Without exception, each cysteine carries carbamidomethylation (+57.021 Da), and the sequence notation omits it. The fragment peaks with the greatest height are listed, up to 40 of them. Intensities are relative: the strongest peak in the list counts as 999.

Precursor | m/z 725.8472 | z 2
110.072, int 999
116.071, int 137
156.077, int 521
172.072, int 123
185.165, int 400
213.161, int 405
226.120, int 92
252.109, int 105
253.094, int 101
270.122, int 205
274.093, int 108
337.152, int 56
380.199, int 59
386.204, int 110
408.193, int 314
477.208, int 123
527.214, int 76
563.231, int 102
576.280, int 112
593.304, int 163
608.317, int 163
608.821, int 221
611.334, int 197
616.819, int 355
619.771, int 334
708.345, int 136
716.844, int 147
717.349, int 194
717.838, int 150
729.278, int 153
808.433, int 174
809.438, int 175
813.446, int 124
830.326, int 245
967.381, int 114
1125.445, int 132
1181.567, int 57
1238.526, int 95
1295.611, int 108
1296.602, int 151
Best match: LVLGTHTSDEQNH
ID confidence: very likely
Explained intensity: 60% | Bond coverage: 9 of 12 | Observed mass: 1449.680 Da
Fragment assignments: imm H (110.072), y1 (156.077), a2 (185.165), b2 (213.161), y2-H2O (252.109), y2-NH3 (253.094), y2 (270.122), y4 (527.214), y10^2+ (563.231), y11^2+ (619.771), parent-H2O^2+ (716.844), parent-NH3^2+ (717.349), y6 (729.278), b8 (809.438), y7 (830.326), y8 (967.381), y10 (1125.445), b11 (1181.567), y11 (1238.526), b12 (1295.611)

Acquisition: Species of origin: Homo sapiens. Sample details: material: cultured cells; method: SILAC triplex (light, medium, heavy), Q Exactive HCD DDA; mixed cell types: embryonic stem cells, embryonic stem cell-derived MSC, bone marrow-derived MSC; extract: chromatin-bound protein fraction; fraction: 4. Note that fragmentation was by HCD.